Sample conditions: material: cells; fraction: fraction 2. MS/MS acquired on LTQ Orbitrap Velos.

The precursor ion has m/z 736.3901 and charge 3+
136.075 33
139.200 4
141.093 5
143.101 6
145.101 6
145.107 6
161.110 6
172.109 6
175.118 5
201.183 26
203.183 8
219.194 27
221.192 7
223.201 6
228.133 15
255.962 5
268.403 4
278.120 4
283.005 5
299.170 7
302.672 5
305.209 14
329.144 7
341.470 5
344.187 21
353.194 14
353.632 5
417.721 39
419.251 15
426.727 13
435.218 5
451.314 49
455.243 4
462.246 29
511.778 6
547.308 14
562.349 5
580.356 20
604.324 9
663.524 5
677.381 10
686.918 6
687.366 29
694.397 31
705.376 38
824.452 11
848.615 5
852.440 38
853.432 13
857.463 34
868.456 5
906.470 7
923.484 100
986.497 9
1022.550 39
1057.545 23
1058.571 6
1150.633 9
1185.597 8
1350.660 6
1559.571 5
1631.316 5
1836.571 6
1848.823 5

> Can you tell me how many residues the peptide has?
Peptide length = 14 residues.

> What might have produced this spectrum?
1) (itraq8)-NQGTFAVQAEYNEK(itraq8), probability 99%

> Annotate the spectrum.
923.484 is b6; 451.314 is y1; 1022.550 is b7; 705.376 is b4; 852.440 is b5; 857.463 is y4; 136.075 is imm Y; 694.397 is y3; 687.366 is b4-H2O; 1057.545 is y6; 580.356 is y2; 419.251 is b1; 228.133 is int. VQ; 305.209 is intact tag; 547.308 is b2; 853.432 is b5 isotope; 824.452 is a5; 677.381 is y3-NH3; 986.497 is y5; 604.324 is b3; 1185.597 is y7; 299.170 is int. AVQ; 329.144 is int. QAE; 906.470 is b6-NH3; 1350.660 is b10; 562.349 is y2-H2O

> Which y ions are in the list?
y1, y2, y3, y4, y5, y6 and y7.

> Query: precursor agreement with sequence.
The deviation from the calculated m/z of 736.3899 is +0.2 ppm.

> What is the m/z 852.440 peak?
That's b5 at m/z 852.440, in other words the first 5 residues (NQGTF), charge 1+.

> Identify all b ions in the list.
b1, b2, b3, b4, b5, b6, b7 and b10.